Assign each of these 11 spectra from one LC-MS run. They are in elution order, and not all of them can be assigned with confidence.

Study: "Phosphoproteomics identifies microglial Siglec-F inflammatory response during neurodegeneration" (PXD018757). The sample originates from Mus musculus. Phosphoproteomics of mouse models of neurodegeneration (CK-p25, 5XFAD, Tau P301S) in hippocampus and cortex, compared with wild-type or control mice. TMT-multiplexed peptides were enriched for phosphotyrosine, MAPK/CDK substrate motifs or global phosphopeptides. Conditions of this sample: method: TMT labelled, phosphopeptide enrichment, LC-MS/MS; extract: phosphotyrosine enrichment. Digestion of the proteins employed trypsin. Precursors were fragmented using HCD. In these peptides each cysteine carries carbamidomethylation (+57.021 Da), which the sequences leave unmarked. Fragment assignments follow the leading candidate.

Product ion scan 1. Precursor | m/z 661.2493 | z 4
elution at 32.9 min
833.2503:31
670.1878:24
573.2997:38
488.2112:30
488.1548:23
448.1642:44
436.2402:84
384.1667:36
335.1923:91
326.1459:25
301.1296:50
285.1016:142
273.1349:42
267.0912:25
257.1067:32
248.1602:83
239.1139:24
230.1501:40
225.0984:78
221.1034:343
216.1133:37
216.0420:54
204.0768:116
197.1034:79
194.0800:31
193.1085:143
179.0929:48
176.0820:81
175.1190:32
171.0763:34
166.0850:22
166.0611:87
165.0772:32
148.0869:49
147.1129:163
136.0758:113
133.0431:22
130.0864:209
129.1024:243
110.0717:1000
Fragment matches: 110.0717 Imm-H; 221.1034 b2-64; 129.1024 y1-18; 130.0864 y1-17; 147.1129 y1; 285.1016 b2; 136.0758 Imm-Y; 335.1923 y3; 436.2402 y4; 248.1602 y2; 197.1034 internal-SH-28; 225.0984 internal-SH; 216.0420 Imm-Y(ph); 301.1296 internal-HY; 448.1642 b3; 273.1349 internal-HY-28; 230.1501 y2-18; 573.2997 y5; 384.1667 b3-64; 257.1067 a2; 488.2112 internal-DTRD; 326.1459 internal-SHT; 267.0912 b2-18; 239.1139 internal-HT; 133.0431 Imm-C(cam)
Candidate peptides:
#1 M[Oxidation]HYSSHY[Phospho]DTRDDCAM[Oxidation]SHTSTK | speculative, 35%
#2 M[Oxidation]HYSSHYDTRDDCAM[Oxidation]S[Phospho]HTSTK | speculative, 15%
#3 M[Oxidation]HYSS[Phospho]HYDTRDDCAM[Oxidation]SHTSTK | speculative, 15%
#4 M[Oxidation]HYS[Phospho]SHYDTRDDCAM[Oxidation]SHTSTK | speculative, 15%
#5 something unlisted | speculative, 20%
Positional isomers that this scan does not fully resolve.

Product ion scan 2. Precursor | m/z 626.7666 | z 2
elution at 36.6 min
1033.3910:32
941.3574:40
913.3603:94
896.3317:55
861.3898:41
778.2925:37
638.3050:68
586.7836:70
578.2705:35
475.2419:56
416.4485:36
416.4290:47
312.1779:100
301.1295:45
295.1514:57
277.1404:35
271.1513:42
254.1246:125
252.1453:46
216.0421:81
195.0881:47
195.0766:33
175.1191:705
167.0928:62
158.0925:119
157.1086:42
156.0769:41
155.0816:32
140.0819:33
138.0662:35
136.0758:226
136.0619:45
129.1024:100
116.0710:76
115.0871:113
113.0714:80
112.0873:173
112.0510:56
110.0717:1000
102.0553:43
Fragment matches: 110.0717 Imm-H; 175.1191 y1; 136.0758 Imm-Y; 112.0873 Imm-R-17; 254.1246 b2-17; 158.0925 y1-17; 312.1779 y2; 913.3603 a6; 216.0421 Imm-Y(ph); 638.3050 y4; 295.1514 y2-17; 475.2419 y3; 301.1295 internal-YH; 157.1086 y1-18; 271.1513 b2; 941.3574 b6; 778.2925 b5
Candidate peptides:
#1 NRTY[Phospho]YYHR | fair, 75%
#2 NRT[Phospho]YYYHR | speculative, 20%
Positional isomers that this scan does not fully resolve.

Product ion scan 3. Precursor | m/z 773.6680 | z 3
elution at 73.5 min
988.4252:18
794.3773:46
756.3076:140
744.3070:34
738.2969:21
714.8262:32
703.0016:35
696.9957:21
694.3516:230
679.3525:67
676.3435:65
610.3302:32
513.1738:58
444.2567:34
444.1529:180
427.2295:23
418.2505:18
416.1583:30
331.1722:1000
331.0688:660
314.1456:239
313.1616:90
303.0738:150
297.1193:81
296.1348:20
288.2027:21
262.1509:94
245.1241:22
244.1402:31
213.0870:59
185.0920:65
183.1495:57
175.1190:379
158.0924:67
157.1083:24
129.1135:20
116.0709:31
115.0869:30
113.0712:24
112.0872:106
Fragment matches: 175.1190 y1; 756.3076 y5-17; 112.0872 Imm-R-17; 158.0924 y1-17; 185.0920 a2; 213.0870 b2; 794.3773 b8-98; 610.3302 b6; 157.1083 y1-18; 288.2027 y2; 129.1135 Imm-R; 988.4252 y7
Candidate peptides:
#1 DPLGARDS[Phospho]PGRESQY[Phospho]QNLR | fair, 70%
#2 DPLGARDS[Phospho]PGRES[Phospho]QYQNLR | speculative, 20%
#3 something unlisted | speculative, 10%
Positional isomers that this scan does not fully resolve.

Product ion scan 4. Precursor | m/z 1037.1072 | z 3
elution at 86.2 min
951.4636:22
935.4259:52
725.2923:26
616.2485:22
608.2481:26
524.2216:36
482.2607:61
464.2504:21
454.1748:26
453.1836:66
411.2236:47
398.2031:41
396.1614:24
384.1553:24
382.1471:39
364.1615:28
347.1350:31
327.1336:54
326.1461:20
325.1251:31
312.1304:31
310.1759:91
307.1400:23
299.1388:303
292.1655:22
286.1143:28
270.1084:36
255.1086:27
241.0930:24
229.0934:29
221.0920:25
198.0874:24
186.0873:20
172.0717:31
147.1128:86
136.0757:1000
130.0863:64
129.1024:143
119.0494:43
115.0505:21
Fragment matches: 136.0757 Imm-Y; 299.1388 a2; 129.1024 y1-18; 310.1759 y2; 147.1128 y1; 130.0863 y1-17; 482.2607 y4; 327.1336 b2; 935.4259 y7; 411.2236 y3; 398.2031 internal-PGDK; 270.1084 internal-PGD; 172.0717 internal-GGG; 229.0934 internal-GGGG; 454.1748 internal-PLY[Phospho]; 725.2923 y5; 221.0920 internal-YG; 384.1553 b3; 292.1655 y2-18; 115.0505 internal-GG; 464.2504 y4-18; 186.0873 internal-GGA
Candidate peptides:
#1 YYGGGGGGGAAGGGSPGDKAEGRAS[Phospho]PLY[Phospho]ATYK | fair, 65%
#2 YYGGGGGGGAAGGGS[Phospho]PGDKAEGRASPLY[Phospho]ATYK | speculative, 20%
Positional isomers that this scan does not fully resolve.

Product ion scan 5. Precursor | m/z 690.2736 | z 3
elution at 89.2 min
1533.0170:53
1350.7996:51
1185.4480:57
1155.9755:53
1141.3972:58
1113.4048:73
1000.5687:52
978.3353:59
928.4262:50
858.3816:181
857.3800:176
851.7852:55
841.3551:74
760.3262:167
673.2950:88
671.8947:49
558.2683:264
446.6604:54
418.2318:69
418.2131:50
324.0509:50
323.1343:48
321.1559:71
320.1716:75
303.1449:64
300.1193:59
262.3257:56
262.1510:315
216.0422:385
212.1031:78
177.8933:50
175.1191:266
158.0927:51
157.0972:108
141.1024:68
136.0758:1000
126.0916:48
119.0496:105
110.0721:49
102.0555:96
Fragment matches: 136.0758 Imm-Y; 216.0422 Imm-Y(ph); 175.1191 y1; 558.2683 y4; 858.3816 y7+i; 857.3800 y7; 760.3262 y6; 102.0555 Imm-E; 673.2950 y5; 320.1716 b2; 1113.4048 a8; 321.1559 y2-17; 303.1449 b2-17; 978.3353 b7; 300.1193 internal-PSD; 1141.3972 b8; 158.0927 y1-17
Candidate peptides:
#1 YRDNY[Phospho]EGYAPSDGYYR | fair, 80%
#2 YRDNYEGY[Phospho]APSDGYYR | speculative, 20%
Positional isomers that this scan does not fully resolve.

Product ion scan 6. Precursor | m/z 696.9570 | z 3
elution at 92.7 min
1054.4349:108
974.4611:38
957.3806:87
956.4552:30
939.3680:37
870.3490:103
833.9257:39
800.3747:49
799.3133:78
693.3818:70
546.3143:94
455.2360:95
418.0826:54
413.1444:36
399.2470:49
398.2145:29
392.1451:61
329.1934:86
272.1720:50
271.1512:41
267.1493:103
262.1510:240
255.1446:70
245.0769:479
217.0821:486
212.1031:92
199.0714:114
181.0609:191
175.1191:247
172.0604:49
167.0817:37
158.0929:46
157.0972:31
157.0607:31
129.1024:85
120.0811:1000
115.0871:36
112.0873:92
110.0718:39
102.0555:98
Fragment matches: 120.0811 Imm-F; 217.0821 a2; 245.0769 b2; 175.1191 y1; 1054.4349 y10-98; 870.3490 y8-98; 102.0555 Imm-E; 455.2360 y5-98; 546.3143 internal-FNRK; 112.0873 Imm-R-17; 957.3806 y9-98; 329.1934 y3; 799.3133 y7-98; 255.1446 y2-17; 392.1451 b3; 272.1720 y2; 399.2470 internal-NRK; 800.3747 y14-98(2+); 158.0929 y1-17; 271.1512 internal-NR; 398.2145 y4-98
Candidate peptides:
#1 DEFFNRKPSATY[Phospho]GS[Phospho]GPR | fair, 70%
#2 DEFFNRKPSAT[Phospho]YGS[Phospho]GPR | speculative, 20%
#3 DEFFNRKPSAT[Phospho]Y[Phospho]GSGPR | speculative, 5%
Positional isomers that this scan does not fully resolve.

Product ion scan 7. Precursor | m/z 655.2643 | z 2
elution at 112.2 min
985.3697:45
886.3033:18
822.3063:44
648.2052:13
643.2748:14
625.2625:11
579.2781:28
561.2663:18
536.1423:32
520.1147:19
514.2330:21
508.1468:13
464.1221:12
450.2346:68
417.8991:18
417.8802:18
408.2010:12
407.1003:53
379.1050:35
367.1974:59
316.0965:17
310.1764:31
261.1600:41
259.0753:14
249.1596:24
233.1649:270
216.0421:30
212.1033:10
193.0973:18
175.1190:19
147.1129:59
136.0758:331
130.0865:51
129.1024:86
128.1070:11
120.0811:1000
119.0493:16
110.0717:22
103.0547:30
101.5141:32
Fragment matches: 120.0811 Imm-F; 136.0758 Imm-Y; 233.1649 a2; 129.1024 y1-18; 450.2346 y4-64; 367.1974 y3; 147.1129 y1; 407.1003 internal-YY[Phospho]; 130.0865 y1-17; 985.3697 y7-64; 822.3063 y6-64; 261.1600 b2; 379.1050 internal-YY[Phospho]-28; 536.1423 internal-YY[Phospho]E; 310.1764 y2; 216.0421 Imm-Y(ph); 579.2781 y5-64; 514.2330 y4; 520.1147 internal-Y[Phospho]EM[Oxidation]; 886.3033 y6; 643.2748 y5; 625.2625 y5-18
Candidate peptides:
#1 FLYY[Phospho]EM[Oxidation]GYK | good, 95%
#2 FLY[Phospho]YEM[Oxidation]GYK | speculative, 5%
Positional isomers that this scan does not fully resolve.
Modifications: phosphorylation on Y4 and oxidation on M6; Explained intensity: 88%; Bonds covered: 7 of 8; Order taken from the database: F1-L2

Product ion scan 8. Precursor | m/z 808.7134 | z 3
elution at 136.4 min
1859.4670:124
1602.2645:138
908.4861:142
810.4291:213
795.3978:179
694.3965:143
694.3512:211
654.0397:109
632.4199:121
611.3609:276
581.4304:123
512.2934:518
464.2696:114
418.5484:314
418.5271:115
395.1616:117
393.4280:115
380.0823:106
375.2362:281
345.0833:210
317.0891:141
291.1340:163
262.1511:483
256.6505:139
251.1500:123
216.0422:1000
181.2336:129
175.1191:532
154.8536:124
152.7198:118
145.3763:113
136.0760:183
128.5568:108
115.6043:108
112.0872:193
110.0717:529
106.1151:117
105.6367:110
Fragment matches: 216.0422 Imm-Y(ph); 175.1191 y1; 110.0717 Imm-H; 512.2934 y4; 262.1511 y2; 375.2362 y3; 611.3609 y5; 694.3512 b6; 345.0833 internal-TY[Phospho]; 112.0872 Imm-R-17; 136.0760 Imm-Y; 795.3978 b7; 694.3965 y6-64; 908.4861 b8; 317.0891 internal-TY[Phospho]-28; 256.6505 y4(2+); 251.1500 internal-HL
Candidate peptides:
#1 VPRPEDTLTY[Phospho]ADLDM[Oxidation]VHLSR | fair, 65%
#2 VPRPEDTLT[Phospho]YADLDM[Oxidation]VHLSR | speculative, 20%
Positional isomers that this scan does not fully resolve.

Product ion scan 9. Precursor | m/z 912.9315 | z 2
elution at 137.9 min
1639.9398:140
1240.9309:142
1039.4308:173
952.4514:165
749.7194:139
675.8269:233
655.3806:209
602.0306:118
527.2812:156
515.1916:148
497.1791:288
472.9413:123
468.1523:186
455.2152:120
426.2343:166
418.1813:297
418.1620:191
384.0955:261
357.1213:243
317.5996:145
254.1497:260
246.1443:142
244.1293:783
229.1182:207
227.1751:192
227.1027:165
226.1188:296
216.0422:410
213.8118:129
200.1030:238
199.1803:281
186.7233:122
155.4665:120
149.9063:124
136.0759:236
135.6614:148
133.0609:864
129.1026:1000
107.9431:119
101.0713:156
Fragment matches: 133.0609 y1; 244.1293 b2; 216.0422 Imm-Y(ph); 226.1188 b2-18; 136.0759 Imm-Y; 655.3806 b6-98; 229.1182 y2-17; 426.2343 b4-18; 952.4514 b8; 227.1027 b2-17; 101.0713 Imm-Q; 527.2812 b5-98; 515.1916 internal-LY[Phospho]GT; 246.1443 y2
Candidate peptides:
#1 KDSLT[Phospho]KAQLY[Phospho]GTLLN | tentative, 40%
#2 KDS[Phospho]LTKAQLY[Phospho]GTLLN | speculative, 35%
#3 KDSLT[Phospho]KAQLYGT[Phospho]LLN | speculative, 5%
#4 KDS[Phospho]LTKAQLYGT[Phospho]LLN | speculative, 5%
Positional isomers that this scan does not fully resolve.

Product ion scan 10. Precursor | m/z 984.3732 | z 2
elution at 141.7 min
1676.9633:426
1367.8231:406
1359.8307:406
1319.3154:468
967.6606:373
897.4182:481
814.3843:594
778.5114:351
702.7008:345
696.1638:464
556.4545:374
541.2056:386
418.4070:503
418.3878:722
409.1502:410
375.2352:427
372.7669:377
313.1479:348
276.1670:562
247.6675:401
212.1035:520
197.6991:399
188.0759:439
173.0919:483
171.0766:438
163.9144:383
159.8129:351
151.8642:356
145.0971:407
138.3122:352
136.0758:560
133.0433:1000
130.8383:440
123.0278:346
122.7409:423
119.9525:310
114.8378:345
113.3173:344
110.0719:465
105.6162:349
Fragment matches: 133.0433 Imm-C(cam); 814.3843 y6; 276.1670 y2; 136.0758 Imm-Y; 173.0919 b2; 897.4182 y7-98; 375.2352 y3; 145.0971 a2
Candidate peptides:
#1 TACTNFM[Oxidation]MT[Phospho]PY[Phospho]VVTR | good, 90%
Modifications: oxidation on M7, phosphorylation on T9 and phosphorylation on Y11; Explained intensity: 26%; Bonds covered: 4 of 14; Order taken from the database: T1-A2, C3-T9, P10-V12, T14-R15

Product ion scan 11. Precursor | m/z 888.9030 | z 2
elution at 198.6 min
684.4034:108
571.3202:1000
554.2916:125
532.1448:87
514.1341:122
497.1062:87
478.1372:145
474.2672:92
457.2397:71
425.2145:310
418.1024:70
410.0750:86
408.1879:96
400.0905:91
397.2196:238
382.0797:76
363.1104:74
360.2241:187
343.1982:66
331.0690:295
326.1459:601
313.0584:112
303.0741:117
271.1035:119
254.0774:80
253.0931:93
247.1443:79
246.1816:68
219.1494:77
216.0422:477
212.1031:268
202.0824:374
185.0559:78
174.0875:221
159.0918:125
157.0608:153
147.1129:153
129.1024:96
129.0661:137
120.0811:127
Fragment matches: 571.3202 y5; 326.1459 internal-PNN; 216.0422 Imm-Y(ph); 202.0824 b2; 425.2145 internal-PNNV; 331.0690 internal-SY[Phospho]; 212.1031 internal-PN; 174.0875 a2; 360.2241 y3; 147.1129 y1; 478.1372 internal-SY[Phospho]F; 120.0811 Imm-F; 159.0918 Imm-W; 554.2916 y5-17; 514.1341 b4-18; 271.1035 b3-18; 303.0741 internal-SY[Phospho]-28; 313.0584 internal-SY[Phospho]-18; 684.4034 y6; 129.1024 y1-18; 474.2672 y4; 400.0905 internal-SSY[Phospho]-18; 532.1448 b4; 247.1443 internal-FV; 185.0559 b2-17; 219.1494 internal-FV-28; 457.2397 y4-17; 418.1024 internal-SSY[Phospho]; 246.1816 y2; 343.1982 y3-17
Candidate peptides:
#1 NSSY[Phospho]FVEWIPNNVK | firm, 98%
Modifications: phosphorylation on Y4; Explained intensity: 84%; Bonds covered: 8 of 13; Order taken from the database: N1-S2, S3-Y4, F5-W8